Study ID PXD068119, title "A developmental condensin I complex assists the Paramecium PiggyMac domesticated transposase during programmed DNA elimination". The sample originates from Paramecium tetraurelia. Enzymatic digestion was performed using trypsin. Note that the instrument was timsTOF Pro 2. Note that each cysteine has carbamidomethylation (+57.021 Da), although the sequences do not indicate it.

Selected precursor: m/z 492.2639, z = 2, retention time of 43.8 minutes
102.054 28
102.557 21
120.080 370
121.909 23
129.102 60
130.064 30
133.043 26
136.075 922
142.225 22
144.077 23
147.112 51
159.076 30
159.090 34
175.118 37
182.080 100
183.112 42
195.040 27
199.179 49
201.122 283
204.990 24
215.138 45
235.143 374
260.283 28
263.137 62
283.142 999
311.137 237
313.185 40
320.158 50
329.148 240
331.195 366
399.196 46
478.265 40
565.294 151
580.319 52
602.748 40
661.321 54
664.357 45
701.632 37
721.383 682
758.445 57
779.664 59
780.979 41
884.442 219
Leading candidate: VYGVSFPSK
Confidence in the match: very strong, 99%
Close rivals: n/a
Formula: C47H70N10O13 | Precursor mass error: +0.9 ppm | Intensity explained: 56% | Bond coverage: 7 of 8 | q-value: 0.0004 | Observed mass: 982.513 Da | Order taken from the database: P7-S8
Peak identities: 147.112 [y1], 331.195 [y3], 478.265 [y4], 565.294 [y5], 664.357 [y6], 721.383 [y7], 884.442 [y8], 263.137 [b2], 320.158 [b3], 129.102 [y1-H2O], 313.185 [y3-H2O], 235.143 [a2], 120.080 [imm F], 136.075 [imm Y]